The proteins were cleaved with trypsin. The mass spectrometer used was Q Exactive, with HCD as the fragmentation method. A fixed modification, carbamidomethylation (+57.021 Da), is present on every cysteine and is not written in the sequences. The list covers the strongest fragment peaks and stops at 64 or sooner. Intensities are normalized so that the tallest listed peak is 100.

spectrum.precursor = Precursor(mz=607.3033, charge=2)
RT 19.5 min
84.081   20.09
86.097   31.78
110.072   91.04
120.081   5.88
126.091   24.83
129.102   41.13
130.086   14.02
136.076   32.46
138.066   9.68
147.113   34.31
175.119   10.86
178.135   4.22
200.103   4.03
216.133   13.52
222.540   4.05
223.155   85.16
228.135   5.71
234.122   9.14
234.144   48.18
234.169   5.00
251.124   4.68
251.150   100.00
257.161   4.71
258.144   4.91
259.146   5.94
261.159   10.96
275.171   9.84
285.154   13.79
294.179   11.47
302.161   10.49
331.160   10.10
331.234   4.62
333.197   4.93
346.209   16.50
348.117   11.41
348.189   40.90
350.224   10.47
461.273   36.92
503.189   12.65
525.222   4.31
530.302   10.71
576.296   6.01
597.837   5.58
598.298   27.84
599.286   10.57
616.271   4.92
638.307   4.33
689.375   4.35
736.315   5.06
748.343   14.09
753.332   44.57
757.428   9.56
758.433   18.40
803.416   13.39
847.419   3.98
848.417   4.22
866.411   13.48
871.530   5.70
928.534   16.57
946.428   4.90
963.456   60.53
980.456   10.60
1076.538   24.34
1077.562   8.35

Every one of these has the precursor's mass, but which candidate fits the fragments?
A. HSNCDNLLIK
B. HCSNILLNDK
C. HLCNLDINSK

HLCNLDINSK, option C. How many b and y ions does each candidate match? 2 for A, 2 for B and 15 for C.

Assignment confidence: confident, 99%
Peak assignments:
| m/z | ion |
|---|---|
| 84.081 | Imm-K-17 |
| 86.097 | Imm-L/I |
| 110.072 | Imm-H |
| 129.102 | y1-18 |
| 130.086 | y1-17 |
| 147.113 | y1 |
| 216.133 | y2-18 |
| 223.155 | a2 |
| 228.135 | int NL |
| 234.144 | y2 |
| 251.150 | b2 |
| 331.160 | y3-17 |
| 348.189 | y3 |
| 461.273 | y4 |
| 503.189 | int CNLD |
| 525.222 | b4 |
| 576.296 | y5 |
| 598.298 | parent-18^2 |
| 638.307 | b5 |
| 689.375 | y6 |
| 736.315 | b6-17 |
| 753.332 | b6 |
| 803.416 | y7 |
| 848.417 | b7-18 |
| 866.411 | b7 |
| 946.428 | y8-17 |
| 963.456 | y8 |
| 980.456 | b8 |
| 1076.538 | y9 |